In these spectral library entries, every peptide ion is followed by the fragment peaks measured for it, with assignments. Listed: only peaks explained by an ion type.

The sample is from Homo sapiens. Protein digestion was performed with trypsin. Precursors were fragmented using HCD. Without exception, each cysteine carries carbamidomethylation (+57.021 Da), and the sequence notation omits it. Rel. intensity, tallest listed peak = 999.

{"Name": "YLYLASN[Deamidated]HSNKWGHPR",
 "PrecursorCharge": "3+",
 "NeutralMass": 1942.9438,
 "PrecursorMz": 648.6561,
 "ms2": [[136.08, 999, "immonium Y"], [175.12, 74, "y1"], [225.10, 111, "HS internal"], [249.16, 879, "a2"], [272.17, 172, "y2"], [277.15, 433, "b2"], [348.19, 41, "YLA internal"], [440.22, 83, "b3"], [466.25, 151, "y4"], [550.78, 46, "y9-H2O^2"], [559.78, 217, "y9^2"], [582.77, 84, "b10^2"], [617.29, 46, "y10^2"], [651.81, 38, "y11-H2O^2"], [652.33, 169, "y5"], [660.81, 166, "y11^2"], [687.32, 98, "y12-H2O^2"], [696.33, 423, "y12^2"], [743.87, 45, "y13-H2O^2"], [744.37, 63, "y13-H2O^2 13C"], [752.87, 340, "y13^2"], [780.43, 50, "y6"], [825.40, 113, "y14-H2O^2"], [825.90, 138, "y14-NH3^2"], [834.40, 641, "y14^2"], [890.94, 83, "y15^2"], [891.45, 104, "y15^2 13C"], [894.47, 75, "y7"], [981.50, 145, "y8"], [1118.56, 78, "y9"], [1320.61, 39, "y11"], [1391.66, 39, "y12"]]}
ID confidence: 99%

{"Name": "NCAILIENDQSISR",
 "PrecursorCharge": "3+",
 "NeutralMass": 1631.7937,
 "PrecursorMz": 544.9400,
 "ms2": [[175.12, 573, "y1"], [245.13, 147, "y2-NH3"], [262.15, 479, "y2"], [275.08, 729, "b2"], [346.12, 905, "b3"], [375.24, 376, "y3"], [459.20, 912, "b4"], [462.27, 999, "y4"], [572.29, 435, "b5"], [573.30, 448, "y5-NH3"], [590.33, 621, "y5"], [685.37, 145, "b6"], [705.35, 347, "y6"], [802.37, 201, "y7-NH3"], [819.40, 592, "y7"], [931.42, 265, "y8-NH3"], [948.44, 269, "y8"]]}
ID confidence: 99%

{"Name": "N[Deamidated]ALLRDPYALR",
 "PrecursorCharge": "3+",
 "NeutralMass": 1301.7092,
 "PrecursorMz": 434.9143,
 "ms2": [[112.09, 40, "immonium R-NH3"], [136.08, 115, "immonium Y"], [158.09, 99, "y1-NH3"], [159.08, 765, "a2"], [175.12, 469, "y1"], [187.07, 202, "b2"], [270.19, 39, "y2-H2O"], [271.18, 67, "y2-NH3"], [272.14, 61, "RD internal"], [288.21, 127, "y2"], [332.16, 62, "PYA internal"], [342.22, 37, "y3-NH3"], [359.24, 324, "y3"], [383.28, 40, "LLR internal"], [385.22, 228, "LRD internal"], [437.24, 36, "y7-NH3^2"], [445.75, 160, "y7^2"], [498.31, 486, "LLRD internal"], [502.29, 697, "y8^2"], [522.31, 138, "y4"], [550.32, 36, "y9-NH3^2"], [558.84, 890, "y9^2"], [569.35, 95, "b5"], [594.35, 145, "y10^2"], [602.34, 44, "y5-NH3"], [619.36, 999, "y5"], [666.36, 40, "b6-H2O"], [684.37, 60, "b6"], [716.38, 114, "y6-H2O"], [734.39, 90, "y6"], [873.47, 47, "y7-NH3"]]}
ID confidence: 99%